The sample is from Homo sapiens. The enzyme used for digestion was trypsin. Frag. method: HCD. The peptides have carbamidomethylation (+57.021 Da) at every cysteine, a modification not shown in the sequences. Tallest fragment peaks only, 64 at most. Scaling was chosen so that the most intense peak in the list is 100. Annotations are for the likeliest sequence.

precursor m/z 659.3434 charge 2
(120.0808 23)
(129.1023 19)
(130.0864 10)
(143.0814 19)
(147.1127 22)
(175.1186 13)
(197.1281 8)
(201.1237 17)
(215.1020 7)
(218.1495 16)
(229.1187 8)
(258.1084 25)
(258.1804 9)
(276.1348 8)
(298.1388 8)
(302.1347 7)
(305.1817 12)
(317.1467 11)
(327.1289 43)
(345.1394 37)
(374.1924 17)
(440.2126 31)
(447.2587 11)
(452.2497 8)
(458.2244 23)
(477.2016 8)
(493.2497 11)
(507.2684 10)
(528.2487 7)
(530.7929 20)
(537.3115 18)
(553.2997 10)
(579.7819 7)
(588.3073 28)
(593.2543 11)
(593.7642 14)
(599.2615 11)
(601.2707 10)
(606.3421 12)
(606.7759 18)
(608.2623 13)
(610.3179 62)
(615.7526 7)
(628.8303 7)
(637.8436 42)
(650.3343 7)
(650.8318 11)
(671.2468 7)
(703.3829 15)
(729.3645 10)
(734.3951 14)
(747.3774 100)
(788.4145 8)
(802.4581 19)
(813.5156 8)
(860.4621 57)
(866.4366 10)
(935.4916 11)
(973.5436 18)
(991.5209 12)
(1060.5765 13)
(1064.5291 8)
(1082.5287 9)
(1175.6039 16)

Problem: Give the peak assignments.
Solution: 120.0808 = Imm-F; 129.1023 = y1-H2O; 130.0864 = y1-NH3; 143.0814 = b1; 147.1127 = y1; 201.1237 = y2-NH3; 218.1495 = y2; 258.1084 = b2; 305.1817 = y3; 317.1467 = a3; 327.1289 = b3-H2O; 345.1394 = b3; 374.1924 = y7^2; 440.2126 = b4-H2O; 452.2497 = y4; 458.2244 = b4; 530.7929 = y10^2; 553.2997 = y5; 588.3073 = y11^2; 610.3179 = y6; 650.3343 = precursor-H2O^2; 650.8318 = precursor-NH3^2; 729.3645 = y7-H2O; 747.3774 = y7; 860.4621 = y8; 866.4366 = b8; 973.5436 = y9; 1060.5765 = y10; 1082.5287 = b10-H2O; 1175.6039 = y11

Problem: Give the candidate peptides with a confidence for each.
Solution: [Carbamyl]-VDSLLHGTFSAK (prob. 99%)